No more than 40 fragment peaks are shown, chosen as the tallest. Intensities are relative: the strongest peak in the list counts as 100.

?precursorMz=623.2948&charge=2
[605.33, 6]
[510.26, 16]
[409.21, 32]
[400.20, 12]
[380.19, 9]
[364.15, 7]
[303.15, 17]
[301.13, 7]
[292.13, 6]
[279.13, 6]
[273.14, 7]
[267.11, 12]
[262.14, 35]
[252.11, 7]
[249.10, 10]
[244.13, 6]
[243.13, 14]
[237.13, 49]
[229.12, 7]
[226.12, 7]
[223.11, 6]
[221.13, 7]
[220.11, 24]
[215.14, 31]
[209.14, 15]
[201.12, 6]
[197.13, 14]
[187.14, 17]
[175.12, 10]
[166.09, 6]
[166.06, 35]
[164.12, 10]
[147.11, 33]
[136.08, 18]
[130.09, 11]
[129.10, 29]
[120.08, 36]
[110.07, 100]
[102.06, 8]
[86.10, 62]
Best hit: VHYQMGLNHF
Match confidence: possible
Other candidates: -
Observed mass: 1244.575 Da
Peaks accounted for:
110.07	imm. H
86.10	imm. L/I
237.13	b2
120.08	imm. F
136.08	imm. Y
303.15	y2
209.14	a2
400.20	b3
301.13	internal HY
252.11	internal NH
273.14	internal HY-CO
166.09	y1
292.13	internal YQ

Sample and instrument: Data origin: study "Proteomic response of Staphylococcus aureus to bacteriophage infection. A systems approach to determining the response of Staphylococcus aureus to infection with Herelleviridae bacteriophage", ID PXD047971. organism=Staphylococcus aureus. Sample conditions: strain: SA191REV (sequence type 239); material: cells; medium: LB. Enzymatic digestion was performed using trypsin. Spectra from Q Exactive HF.